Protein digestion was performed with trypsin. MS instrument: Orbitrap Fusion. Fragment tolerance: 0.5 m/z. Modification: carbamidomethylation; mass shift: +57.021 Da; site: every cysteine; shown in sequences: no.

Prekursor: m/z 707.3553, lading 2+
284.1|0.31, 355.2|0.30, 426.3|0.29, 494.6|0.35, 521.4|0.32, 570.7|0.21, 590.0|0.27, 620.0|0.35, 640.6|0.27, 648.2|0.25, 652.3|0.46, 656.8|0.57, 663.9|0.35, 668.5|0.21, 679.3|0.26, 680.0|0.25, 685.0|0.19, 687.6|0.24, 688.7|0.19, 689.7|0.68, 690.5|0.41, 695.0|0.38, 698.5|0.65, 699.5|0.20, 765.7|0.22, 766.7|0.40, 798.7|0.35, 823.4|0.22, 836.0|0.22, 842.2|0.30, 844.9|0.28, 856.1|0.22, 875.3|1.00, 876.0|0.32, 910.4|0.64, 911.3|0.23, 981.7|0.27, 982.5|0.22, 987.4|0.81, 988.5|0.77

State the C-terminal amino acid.
The residue is arginine (R).

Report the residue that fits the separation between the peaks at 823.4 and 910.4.
The gap is 87.0, which matches serine (S), residue mass 87.0.

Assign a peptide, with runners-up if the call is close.
1. YAVVASGADYEIR (almost certain)

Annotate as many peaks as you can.
precursor-H2O++ = 698.5, y8 = 910.4, y6 = 766.7, y9 = 981.7, b7 = 648.2, y8 iso1 = 911.3, y7 = 823.4

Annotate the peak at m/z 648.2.
m/z 648.2 corresponds to b7, i.e. the first 7 residues (YAVVASG), charge 1+.

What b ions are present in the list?
b7.

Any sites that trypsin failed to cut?
No missed sites.

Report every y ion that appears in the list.
y6, y7, y8 and y9.